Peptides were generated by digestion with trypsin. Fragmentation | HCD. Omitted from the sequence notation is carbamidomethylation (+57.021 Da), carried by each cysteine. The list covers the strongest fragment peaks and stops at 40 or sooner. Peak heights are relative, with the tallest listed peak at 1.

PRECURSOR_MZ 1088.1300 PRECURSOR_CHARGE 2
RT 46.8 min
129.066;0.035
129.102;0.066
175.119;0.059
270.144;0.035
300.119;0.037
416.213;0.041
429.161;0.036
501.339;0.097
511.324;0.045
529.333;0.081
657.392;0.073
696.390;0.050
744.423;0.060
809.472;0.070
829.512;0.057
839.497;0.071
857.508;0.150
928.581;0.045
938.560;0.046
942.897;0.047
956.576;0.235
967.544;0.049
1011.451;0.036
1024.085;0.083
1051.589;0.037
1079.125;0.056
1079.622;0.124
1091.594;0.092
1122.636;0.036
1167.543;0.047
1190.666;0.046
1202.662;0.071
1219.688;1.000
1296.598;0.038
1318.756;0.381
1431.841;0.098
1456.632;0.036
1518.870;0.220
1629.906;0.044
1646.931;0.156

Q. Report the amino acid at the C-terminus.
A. Lysine, i.e. K.

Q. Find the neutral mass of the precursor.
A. First m/z − 1.00728, then × 2: 2174.245 Da.

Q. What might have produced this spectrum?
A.
- KISSIQSIVPALEIANAHRK, confident

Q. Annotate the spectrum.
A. 696.390 = y6 | 809.472 = y7 | 1051.589 = y9 | 1122.636 = y10 | 1219.688 = y11 | 1318.756 = y12 | 1431.841 = y13 | 1518.870 = y14 | 1646.931 = y15 | 967.544 = y18(2+) | 1024.085 = y19(2+) | 529.333 = b5 | 657.392 = b6 | 744.423 = b7 | 857.508 = b8 | 956.576 = b9 | 129.102 = y1-H2O | 1202.662 = y11-NH3 | 1629.906 = y15-NH3 | 511.324 = b5-H2O | 839.497 = b8-H2O | 938.560 = b9-H2O | 501.339 = a5 | 829.512 = a8 | 928.581 = a9 | 1079.125 = parent-H2O(2+) | 1079.622 = parent-NH3(2+) | 416.213 = internal SSIQ

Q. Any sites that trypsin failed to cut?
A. Missed cleavage count: 2; located after K1 and R19.

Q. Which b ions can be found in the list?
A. b5, b6, b7, b8 and b9.

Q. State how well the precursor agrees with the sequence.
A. We calculate m/z 1088.1340, so the error is -3.7 ppm.